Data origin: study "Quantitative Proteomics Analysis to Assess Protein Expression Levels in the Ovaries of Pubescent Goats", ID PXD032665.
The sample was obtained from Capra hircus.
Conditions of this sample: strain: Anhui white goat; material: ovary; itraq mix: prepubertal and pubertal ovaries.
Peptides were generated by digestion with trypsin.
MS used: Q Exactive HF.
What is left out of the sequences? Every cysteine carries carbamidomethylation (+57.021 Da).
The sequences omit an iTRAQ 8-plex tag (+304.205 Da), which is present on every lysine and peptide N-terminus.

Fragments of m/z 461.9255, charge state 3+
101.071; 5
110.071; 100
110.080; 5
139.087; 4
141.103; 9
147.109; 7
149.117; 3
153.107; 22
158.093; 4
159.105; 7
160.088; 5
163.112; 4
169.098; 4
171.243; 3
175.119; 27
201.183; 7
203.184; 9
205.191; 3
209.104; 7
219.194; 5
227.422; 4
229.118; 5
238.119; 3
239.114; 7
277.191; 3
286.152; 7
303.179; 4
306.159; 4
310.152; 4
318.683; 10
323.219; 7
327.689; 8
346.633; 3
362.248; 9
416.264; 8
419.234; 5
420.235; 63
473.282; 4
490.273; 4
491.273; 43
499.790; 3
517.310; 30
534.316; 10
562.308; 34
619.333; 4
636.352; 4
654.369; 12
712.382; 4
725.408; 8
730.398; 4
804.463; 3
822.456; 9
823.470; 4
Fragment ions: y1 +R (175.12); y2 +Q (303.18); y3 +L (416.26); y4 +T (517.31); y5 +H (654.37); y5(2+) (327.69); y6 +A (725.41); y7 +P (822.46); b1 +D (420.24); b2 +A (491.27); b3 +A (562.31); b5 +PA (730.40); y1-NH3 (158.09); y2-NH3 (286.15); y5-H2O (636.35); y5-H2O(2+) (318.68); y7-H2O (804.46); b5-H2O (712.38); a3 (534.32); internal AP-CO (141.10); internal AP (169.10); internal AH (209.10); internal HT (239.11); internal AHT (310.15); Q immonium (101.07); H immonium (110.07)
Match: DAAPAHTLQR [99%]
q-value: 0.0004
Measured neutral mass: 1382.755 Da
Order not fixed by the main ion series: none